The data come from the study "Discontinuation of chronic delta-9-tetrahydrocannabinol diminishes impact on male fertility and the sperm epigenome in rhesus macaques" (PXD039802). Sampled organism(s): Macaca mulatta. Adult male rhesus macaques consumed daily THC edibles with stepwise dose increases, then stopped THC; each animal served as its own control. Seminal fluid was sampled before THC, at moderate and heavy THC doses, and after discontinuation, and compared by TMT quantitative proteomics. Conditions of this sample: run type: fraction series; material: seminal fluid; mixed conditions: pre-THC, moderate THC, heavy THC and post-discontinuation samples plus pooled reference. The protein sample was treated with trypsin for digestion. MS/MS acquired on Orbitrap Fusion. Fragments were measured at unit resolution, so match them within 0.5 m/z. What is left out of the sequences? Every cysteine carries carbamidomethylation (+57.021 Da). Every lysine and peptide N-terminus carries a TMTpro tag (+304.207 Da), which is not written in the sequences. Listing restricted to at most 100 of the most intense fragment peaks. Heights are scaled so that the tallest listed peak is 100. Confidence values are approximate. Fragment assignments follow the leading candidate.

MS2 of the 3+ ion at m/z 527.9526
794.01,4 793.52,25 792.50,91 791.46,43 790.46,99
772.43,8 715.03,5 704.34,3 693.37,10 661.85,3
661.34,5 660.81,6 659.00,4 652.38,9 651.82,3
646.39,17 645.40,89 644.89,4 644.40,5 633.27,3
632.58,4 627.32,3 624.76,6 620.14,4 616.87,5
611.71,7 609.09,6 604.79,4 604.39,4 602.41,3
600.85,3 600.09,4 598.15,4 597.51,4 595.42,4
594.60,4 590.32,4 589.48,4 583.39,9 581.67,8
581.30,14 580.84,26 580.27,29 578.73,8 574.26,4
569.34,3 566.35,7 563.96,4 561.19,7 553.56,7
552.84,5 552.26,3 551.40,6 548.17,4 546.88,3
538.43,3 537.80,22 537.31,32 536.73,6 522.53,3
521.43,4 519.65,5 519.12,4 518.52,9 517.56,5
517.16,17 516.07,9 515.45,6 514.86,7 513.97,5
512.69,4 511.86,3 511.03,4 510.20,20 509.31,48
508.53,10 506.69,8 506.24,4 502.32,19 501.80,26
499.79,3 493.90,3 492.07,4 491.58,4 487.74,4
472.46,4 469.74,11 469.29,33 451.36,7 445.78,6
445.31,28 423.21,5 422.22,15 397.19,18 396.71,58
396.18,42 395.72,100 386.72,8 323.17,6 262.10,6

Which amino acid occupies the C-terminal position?
R (arginine).

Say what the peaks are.
y3 = 422.22 | y4 = 509.31 | y5 = 580.27 | y6 = 693.37 | y7 = 790.46 | y7²⁺ = 395.72 | y8²⁺ = 469.29 | b4 = 645.40 | b5 = 792.50 | b6²⁺ = 445.31 | b7²⁺ = 501.80 | b8²⁺ = 537.31 | b9²⁺ = 580.84 | y3 13C = 423.21 | y4 13C = 510.20 | b4 13C = 646.39 | y7 13C = 791.46 | b5 13C = 793.52

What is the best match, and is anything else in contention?
  GPSVFPLASCSR (prob. 99%)

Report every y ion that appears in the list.
y3, y4, y5, y6, y7 and y8.

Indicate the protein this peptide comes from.
Ig-like domain-containing protein (F7HL06), residues 43 to 54 (other genes whose proteins hold it: 8).

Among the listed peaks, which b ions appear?
b4, b5, b6, b7, b8 and b9.

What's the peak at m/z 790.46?
The peak at m/z 790.46 is the ion y7, which here means the last 7 residues (PLASCSR), charge 1+.